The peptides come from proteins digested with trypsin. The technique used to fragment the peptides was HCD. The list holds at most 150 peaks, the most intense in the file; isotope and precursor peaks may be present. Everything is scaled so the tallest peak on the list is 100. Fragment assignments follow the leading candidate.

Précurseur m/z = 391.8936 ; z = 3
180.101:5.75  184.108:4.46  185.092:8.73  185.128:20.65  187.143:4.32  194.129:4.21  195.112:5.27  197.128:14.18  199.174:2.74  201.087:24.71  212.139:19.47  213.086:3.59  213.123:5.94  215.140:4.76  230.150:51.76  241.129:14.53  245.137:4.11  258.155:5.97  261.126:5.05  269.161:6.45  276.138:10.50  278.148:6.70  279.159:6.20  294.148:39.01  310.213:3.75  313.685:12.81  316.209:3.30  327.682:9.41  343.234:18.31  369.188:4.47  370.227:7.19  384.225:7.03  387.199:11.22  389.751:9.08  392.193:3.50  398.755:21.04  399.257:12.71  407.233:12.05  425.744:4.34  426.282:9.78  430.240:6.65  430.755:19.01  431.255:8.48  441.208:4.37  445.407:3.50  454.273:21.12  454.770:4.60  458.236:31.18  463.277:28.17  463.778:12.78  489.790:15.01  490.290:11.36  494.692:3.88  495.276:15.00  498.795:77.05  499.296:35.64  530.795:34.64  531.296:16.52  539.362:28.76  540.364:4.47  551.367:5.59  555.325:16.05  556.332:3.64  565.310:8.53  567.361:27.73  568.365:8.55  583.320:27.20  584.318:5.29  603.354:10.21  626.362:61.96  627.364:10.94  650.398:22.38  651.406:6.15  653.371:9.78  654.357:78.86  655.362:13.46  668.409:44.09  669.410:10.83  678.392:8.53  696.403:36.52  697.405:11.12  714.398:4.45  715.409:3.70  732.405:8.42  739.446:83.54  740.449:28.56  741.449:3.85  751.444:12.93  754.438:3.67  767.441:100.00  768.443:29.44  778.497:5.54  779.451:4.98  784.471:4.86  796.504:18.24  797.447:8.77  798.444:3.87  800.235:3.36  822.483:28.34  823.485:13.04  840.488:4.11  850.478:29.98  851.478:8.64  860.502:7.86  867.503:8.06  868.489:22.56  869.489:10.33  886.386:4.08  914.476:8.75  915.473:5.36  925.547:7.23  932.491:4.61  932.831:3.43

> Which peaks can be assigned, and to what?
y2 = 294.148, y3 = 407.233, y5 = 603.354, y7 = 860.502, y7²⁺ = 430.755, y8²⁺ = 495.276, y9²⁺ = 530.795, b2 = 185.128, b7 = 767.441, b7²⁺ = 384.225, y2-CH4SO = 230.150, y2-H2O = 276.138, y3-CH4SO = 343.234, y4-NH3²⁺ = 245.137, y7-CH4SO = 796.504, y7-CH4SO²⁺ = 398.755, y8-CH4SO = 925.547, y8-CH4SO²⁺ = 463.277, y9-CH4SO²⁺ = 498.795, a7 = 739.446, y7-CH4SO²⁺ M+1 = 399.257, y7²⁺ M+1 = 431.255, y8-CH4SO²⁺ M+1 = 463.778, y9-CH4SO²⁺ M+1 = 499.296, y9²⁺ M+1 = 531.296, a7 M+1 = 740.449, a7 M+2 = 741.449, b7 M+1 = 768.443

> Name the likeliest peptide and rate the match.
1) IAETRPVLM[Oxidation]K | 0.99

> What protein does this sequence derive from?
Regulator of microtubule dynamics protein 1 (CT1189, Q8KD65), residues 250 to 259.